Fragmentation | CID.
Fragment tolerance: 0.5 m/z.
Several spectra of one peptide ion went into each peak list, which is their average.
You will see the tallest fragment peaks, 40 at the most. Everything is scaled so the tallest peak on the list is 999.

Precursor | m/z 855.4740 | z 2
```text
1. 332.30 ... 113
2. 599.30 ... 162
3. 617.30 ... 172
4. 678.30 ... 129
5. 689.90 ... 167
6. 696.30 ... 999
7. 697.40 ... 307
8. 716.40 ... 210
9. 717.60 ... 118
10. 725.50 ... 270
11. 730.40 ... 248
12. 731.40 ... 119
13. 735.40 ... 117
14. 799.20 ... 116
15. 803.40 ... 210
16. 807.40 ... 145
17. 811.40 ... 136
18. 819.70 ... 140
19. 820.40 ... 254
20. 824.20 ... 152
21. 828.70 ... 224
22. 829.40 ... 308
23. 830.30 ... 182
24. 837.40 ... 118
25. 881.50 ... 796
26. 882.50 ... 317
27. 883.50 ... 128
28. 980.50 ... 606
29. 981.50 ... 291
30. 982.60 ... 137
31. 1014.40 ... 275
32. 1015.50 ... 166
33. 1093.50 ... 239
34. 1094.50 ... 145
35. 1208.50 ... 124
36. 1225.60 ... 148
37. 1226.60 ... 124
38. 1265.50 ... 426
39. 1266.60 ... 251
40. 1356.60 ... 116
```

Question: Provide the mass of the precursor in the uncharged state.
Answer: It comes to 1708.933 Da, via (m/z − 1.00728) × 2.

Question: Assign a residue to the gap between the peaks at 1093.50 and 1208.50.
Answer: The interval measures 115.00 and matches aspartate (D), residue mass 115.03.

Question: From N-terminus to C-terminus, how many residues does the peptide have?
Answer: Residue count: 16.

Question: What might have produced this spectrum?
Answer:
1) IFAIGDIVGQPMLAHK [0.99]

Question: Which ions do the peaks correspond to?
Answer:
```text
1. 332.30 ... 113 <n/a>
2. 599.30 ... 162 <y5+>
3. 617.30 ... 172 <b6+>
4. 678.30 ... 129 <y6-H2O+>
5. 689.90 ... 167 <y13++>
6. 696.30 ... 999 <y6+>
7. 697.40 ... 307 <y6+ M+1>
8. 716.40 ... 210 <y14-H2O++>
9. 717.60 ... 118 <n/a>
10. 725.50 ... 270 <y14++>
11. 730.40 ... 248 <b7+>
12. 731.40 ... 119 <b7+ M+1>
13. 735.40 ... 117 <n/a>
14. 799.20 ... 116 <n/a>
15. 803.40 ... 210 <n/a>
16. 807.40 ... 145 <y7-NH3+>
17. 811.40 ... 136 <b8-H2O+>
18. 819.70 ... 140 <n/a>
19. 820.40 ... 254 <n/a>
20. 824.20 ... 152 <n/a>
21. 828.70 ... 224 <n/a>
22. 829.40 ... 308 <b8+>
23. 830.30 ... 182 <b8+ M+1>
24. 837.40 ... 118 <n/a>
25. 881.50 ... 796 <y8+>
26. 882.50 ... 317 <y8+ M+1>
27. 883.50 ... 128 <n/a>
28. 980.50 ... 606 <y9+>
29. 981.50 ... 291 <y9+ M+1>
30. 982.60 ... 137 <n/a>
31. 1014.40 ... 275 <b10+>
32. 1015.50 ... 166 <b10+ M+1>
33. 1093.50 ... 239 <y10+>
34. 1094.50 ... 145 <n/a>
35. 1208.50 ... 124 <y11+>
36. 1225.60 ... 148 <b12-NH3+>
37. 1226.60 ... 124 <b12-NH3+ M+1>
38. 1265.50 ... 426 <y12+>
39. 1266.60 ... 251 <y12+ M+1>
40. 1356.60 ... 116 <n/a>
```

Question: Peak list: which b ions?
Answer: b6, b7, b8 and b10.

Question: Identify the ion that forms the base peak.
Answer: At m/z 696.30: y6+, corresponding to the last 6 residues (PMLAHK), charge 1+.

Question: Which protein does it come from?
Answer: Dihydrolipoyl dehydrogenase (lpdA, P0A9P0), residues 308 to 323.

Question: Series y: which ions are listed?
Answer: y5, y6, y8, y9, y10, y11, y12, y13 and y14.